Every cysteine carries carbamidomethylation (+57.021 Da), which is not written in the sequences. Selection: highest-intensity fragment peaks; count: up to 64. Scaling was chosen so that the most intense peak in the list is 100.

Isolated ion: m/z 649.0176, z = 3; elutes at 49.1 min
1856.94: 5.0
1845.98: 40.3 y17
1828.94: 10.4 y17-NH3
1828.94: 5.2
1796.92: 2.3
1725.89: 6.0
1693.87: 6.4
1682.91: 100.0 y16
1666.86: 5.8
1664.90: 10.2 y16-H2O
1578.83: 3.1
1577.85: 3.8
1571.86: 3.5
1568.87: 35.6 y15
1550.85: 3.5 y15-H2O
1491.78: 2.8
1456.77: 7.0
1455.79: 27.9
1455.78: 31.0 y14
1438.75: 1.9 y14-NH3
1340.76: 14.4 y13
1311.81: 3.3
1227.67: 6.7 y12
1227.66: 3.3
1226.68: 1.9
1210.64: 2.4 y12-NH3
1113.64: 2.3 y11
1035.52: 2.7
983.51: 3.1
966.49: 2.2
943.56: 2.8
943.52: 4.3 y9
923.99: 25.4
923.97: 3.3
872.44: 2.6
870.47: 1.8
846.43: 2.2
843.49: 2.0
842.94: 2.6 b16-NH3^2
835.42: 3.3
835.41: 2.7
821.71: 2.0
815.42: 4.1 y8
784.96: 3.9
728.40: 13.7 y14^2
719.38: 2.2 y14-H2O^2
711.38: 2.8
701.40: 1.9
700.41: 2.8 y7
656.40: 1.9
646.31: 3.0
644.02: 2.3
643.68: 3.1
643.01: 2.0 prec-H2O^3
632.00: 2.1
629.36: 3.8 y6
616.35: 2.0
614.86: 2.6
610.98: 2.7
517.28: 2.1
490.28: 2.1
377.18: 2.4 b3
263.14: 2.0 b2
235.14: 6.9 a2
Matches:
1. VYNLDINGLKN(deam)ALSNAPK, firm
PTMs: deamidation on N11
Formula: C86H141N23O28
Matched intensity: 63%
Observed mass: 1944.031 Da
Order taken from the database: G8-L9, L13-K18

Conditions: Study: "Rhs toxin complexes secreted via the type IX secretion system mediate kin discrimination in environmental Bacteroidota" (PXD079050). Origin (species): Chryseobacterium nematophagum. enzyme=trypsin. Run on timsTOF HT.